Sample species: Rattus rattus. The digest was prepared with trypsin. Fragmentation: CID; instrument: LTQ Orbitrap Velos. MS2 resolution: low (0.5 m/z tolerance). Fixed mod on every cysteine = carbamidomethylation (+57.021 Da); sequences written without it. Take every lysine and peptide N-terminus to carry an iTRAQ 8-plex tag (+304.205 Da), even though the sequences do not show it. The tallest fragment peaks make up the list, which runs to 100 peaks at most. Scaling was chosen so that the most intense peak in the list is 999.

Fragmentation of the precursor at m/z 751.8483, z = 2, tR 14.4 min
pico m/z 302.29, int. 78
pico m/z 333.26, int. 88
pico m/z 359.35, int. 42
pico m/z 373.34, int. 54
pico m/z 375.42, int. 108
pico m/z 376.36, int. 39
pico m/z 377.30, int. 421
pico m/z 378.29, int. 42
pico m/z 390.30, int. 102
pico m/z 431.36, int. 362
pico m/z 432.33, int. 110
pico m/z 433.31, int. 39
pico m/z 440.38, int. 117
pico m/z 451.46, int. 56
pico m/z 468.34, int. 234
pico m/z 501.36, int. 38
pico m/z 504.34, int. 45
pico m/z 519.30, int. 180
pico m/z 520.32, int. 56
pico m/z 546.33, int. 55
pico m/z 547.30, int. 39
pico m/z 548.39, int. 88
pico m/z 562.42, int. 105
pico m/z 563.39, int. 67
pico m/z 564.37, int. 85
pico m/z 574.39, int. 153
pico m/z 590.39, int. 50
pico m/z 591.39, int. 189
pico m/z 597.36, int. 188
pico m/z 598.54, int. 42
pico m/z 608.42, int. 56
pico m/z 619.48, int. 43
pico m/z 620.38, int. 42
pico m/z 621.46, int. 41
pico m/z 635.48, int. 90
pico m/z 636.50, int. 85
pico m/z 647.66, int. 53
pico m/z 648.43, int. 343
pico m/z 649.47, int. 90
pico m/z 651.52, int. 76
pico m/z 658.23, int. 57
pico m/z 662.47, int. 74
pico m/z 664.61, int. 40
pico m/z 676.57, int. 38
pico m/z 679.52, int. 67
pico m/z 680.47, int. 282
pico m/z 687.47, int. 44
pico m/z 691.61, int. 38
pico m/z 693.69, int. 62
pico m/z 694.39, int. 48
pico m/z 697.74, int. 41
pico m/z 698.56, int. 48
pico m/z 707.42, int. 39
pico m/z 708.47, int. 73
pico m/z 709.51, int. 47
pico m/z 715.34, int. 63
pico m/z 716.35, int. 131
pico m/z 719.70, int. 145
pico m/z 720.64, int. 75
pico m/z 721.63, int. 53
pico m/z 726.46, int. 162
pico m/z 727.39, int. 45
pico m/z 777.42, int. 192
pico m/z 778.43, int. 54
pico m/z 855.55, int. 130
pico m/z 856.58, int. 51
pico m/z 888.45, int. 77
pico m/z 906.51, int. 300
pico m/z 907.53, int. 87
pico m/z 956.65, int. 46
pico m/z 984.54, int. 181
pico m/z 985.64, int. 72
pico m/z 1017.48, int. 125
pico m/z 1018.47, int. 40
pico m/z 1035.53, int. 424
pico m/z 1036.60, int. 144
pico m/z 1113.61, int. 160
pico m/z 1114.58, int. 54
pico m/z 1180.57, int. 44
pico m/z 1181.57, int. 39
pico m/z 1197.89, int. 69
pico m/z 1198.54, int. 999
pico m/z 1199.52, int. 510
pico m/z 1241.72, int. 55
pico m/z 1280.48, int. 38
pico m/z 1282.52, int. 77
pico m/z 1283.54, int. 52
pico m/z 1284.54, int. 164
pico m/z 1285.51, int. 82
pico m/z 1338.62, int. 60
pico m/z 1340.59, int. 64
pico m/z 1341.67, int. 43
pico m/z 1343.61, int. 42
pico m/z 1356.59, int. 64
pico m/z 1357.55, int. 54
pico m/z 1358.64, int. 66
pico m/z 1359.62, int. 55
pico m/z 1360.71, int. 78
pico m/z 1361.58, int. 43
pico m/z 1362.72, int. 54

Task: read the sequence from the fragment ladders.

A neutral mass of 1501.682 Da follows from the precursor at m/z 751.8483 with charge 2+.

y ions, from the C-terminus, starting at water plus a proton (19.018):
y? 390.30: +371.28 = a stretch that the mass alone does not identify
y? 519.30: +129.00 = E
y? 648.43: +129.13 = E
y? 777.42: +128.99 = E
y? 906.51: +129.09 = E
y? 1035.53: +129.02 = E
Delta (MH+ - last y): 467.16 = Y with the terminal +304.21

b series, N-terminal residue first, counted from a proton (1.007):
b1 468.34: +467.33 = Y with the terminal +304.21
b2 597.36: +129.02 = E
b3 726.46: +129.10 = E
b4 855.55: +129.09 = E
b5 984.54: +128.99 = E
b6 1113.61: +129.07 = E
b7 1241.72: +128.11 = Q
The last b ion falls 242.96 short of MH+ minus water, which corresponds to a gap that could be D + Q, or E + N, or G + W, or R + S

Together the steps give YEEEEEQ{242.96}, with each open stretch written as its mass.

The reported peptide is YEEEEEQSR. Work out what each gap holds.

242.96: SR, 243.133 by calculation
Whole peptide: calculated 1501.684 Da, measured 1501.682.

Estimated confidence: firm, 99%
Ion assignments: y3 +QSR 390.30, y4 +E 519.30, y5 +E 648.43, y6 +E 777.42, y7 +E 906.51, y8 +E 1035.53, b1 +Y 468.34, b2 +E 597.36, b3 +E 726.46, b4 +E 855.55, b5 +E 984.54, b6 +E 1113.61, b7 +Q 1241.72, y3-NH3 373.34, y4-H2O 501.36, y7-H2O 888.45, y8-H2O 1017.48, b3-H2O 708.47, a1 440.38, y4 isotope 520.32, b2 isotope 598.54, y5 isotope 649.47, b3 isotope 727.39, y6 isotope 778.43, b4 isotope 856.58, y7 isotope 907.53, b5 isotope 985.64, y8 isotope 1036.60, b6 isotope 1114.58